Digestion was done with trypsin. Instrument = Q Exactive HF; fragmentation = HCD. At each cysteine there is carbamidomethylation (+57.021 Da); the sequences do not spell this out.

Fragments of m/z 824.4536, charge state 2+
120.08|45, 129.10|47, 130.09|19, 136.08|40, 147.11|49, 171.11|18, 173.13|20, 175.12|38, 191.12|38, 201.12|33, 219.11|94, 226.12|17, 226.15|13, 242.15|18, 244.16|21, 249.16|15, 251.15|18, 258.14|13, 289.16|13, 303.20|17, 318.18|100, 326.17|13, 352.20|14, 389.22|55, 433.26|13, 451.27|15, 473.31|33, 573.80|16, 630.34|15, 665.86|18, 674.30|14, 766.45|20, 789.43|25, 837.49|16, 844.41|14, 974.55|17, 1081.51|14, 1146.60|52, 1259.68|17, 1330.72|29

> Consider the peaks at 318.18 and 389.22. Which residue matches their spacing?
Here the gap is 71.04, a match for alanine (A) with its residue mass of 71.04.

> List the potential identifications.
AFVAIGDHAGHVGLGVK (secure)

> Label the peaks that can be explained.
immonium F	120.08
y1-18	129.10
y1-17	130.09
y1	147.11
int(VA)	171.11
a2	191.12
b2	219.11
int(AIG)	242.15
y3	303.20
b3	318.18
b4	389.22
y5	473.31
y12(2+)	573.80
y13(2+)	630.34
y14(2+)	665.86
y8	766.45
y9	837.49
y10	974.55
y12	1146.60
y13	1259.68
y14	1330.72

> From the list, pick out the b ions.
b2, b3 and b4.

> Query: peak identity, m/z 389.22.
That's b4 at m/z 389.22, in other words the first 4 residues (AFVA), charge 1+.

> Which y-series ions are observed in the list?
y1, y3, y5, y8, y9, y10, y12, y13 and y14.